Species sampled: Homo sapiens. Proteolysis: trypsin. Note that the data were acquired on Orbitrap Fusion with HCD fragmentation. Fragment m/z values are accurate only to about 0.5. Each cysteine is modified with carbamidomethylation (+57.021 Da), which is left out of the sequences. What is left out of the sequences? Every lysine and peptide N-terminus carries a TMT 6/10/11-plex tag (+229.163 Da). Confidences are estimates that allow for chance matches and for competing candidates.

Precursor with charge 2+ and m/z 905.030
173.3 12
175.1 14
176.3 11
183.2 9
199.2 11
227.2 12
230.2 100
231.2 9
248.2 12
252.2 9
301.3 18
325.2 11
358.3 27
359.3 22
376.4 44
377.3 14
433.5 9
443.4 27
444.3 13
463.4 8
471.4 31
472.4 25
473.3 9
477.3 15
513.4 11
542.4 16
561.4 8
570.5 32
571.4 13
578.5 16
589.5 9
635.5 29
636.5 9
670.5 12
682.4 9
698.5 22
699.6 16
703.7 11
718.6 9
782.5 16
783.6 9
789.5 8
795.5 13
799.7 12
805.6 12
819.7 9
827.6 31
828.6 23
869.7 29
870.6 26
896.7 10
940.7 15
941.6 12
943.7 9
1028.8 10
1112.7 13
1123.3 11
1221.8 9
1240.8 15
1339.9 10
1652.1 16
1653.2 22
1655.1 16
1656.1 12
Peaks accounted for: 376.4 y1, 477.3 y2, 578.5 y3, 635.5 y4, 782.5 y5, 869.7 y6, 301.3 b1, 358.3 b2, 471.4 b3, 570.5 b4, 698.5 b5, 827.6 b6, 940.7 b7, 561.4 y3-17, 443.4 a3, 542.4 a4, 670.5 a5, 377.3 y1 isotope, 571.4 b4 isotope, 636.5 y4 isotope, 783.6 y5 isotope
Shortlist:
#1 AGLVQEISFGTTK (prob. 0.99)
Calculated mass: 1808.0449 Da
Intensity explained: 41%
Backbone bonds with an ion: 12 of 12
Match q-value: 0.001
Protein's organism: Homo sapiens
Specificity: one end was not made by the enzyme
Order not shown by the fragments: none